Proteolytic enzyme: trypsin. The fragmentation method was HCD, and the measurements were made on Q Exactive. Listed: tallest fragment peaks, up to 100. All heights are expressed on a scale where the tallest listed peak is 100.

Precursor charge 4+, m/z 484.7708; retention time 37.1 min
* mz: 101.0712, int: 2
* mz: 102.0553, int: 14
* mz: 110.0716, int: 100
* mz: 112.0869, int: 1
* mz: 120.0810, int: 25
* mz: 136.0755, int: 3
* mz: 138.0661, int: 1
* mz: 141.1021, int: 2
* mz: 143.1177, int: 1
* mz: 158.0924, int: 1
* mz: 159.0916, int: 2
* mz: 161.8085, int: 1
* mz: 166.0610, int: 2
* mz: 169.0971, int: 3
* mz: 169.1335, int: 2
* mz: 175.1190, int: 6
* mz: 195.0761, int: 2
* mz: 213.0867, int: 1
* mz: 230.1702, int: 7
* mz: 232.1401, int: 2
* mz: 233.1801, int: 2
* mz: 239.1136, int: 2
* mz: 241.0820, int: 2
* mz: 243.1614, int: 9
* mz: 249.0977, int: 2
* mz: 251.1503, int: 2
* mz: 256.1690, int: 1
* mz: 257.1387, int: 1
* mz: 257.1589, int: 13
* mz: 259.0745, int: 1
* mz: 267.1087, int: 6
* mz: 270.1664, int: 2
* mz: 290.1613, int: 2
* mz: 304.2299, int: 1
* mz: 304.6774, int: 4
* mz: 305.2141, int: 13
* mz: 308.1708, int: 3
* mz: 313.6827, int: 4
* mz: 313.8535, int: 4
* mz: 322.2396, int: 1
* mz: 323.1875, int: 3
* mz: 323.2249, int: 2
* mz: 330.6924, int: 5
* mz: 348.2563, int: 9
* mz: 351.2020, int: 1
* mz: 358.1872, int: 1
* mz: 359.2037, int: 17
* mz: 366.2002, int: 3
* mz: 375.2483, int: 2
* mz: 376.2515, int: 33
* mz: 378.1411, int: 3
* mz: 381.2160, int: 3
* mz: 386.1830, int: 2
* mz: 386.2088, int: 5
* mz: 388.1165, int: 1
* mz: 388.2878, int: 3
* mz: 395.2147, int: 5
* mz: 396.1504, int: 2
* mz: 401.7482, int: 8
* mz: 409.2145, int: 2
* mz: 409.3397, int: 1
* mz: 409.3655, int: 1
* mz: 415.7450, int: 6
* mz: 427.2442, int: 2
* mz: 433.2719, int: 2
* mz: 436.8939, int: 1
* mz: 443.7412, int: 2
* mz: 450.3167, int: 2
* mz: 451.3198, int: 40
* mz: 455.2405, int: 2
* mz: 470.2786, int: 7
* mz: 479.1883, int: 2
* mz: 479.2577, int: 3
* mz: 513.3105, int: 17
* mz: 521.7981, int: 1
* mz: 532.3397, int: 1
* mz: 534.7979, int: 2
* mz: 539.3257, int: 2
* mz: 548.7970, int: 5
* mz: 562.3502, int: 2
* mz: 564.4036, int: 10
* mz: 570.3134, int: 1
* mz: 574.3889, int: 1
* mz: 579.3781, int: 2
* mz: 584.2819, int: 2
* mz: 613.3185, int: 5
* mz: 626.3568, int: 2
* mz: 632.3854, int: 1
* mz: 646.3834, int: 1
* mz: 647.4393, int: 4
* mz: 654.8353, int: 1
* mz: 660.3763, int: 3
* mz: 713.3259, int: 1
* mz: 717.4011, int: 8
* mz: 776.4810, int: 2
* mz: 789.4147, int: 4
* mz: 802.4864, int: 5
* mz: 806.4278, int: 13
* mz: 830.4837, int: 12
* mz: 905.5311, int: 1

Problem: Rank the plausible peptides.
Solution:
1. (tmtpro)-AHFGIHEEM(ox)LK(tmtpro) - firm, 99%

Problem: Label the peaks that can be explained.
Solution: 451.3198 is y1; 564.4036 is y2; 376.2515 is b1; 513.3105 is b2; 257.1589 is b2 2+; 660.3763 is b3; 330.6924 is b3 2+; 717.4011 is b4; 359.2037 is b4 2+; 830.4837 is b5; 415.7450 is b5 2+; 323.1875 is b6 3+; 548.7970 is b7 2+; 366.2002 is b7 3+; 613.3185 is b8 2+; 409.2145 is b8 3+; 647.4393 is y3-CH4SO; 776.4810 is y4-CH4SO; 905.5311 is y5-CH4SO; 348.2563 is a1; 632.3854 is a3; 802.4864 is a5; 239.1136 is internal HE-CO; 249.0977 is internal HE-H2O; 251.1503 is internal IH; 267.1087 is internal HE; 308.1708 is internal GIH; 378.1411 is internal HEE-H2O; 396.1504 is internal HEE; 455.2405 is internal HFGI; 102.0553 is imm E; 110.0716 is imm H; 120.0810 is imm F; 305.2141 is cleaved tag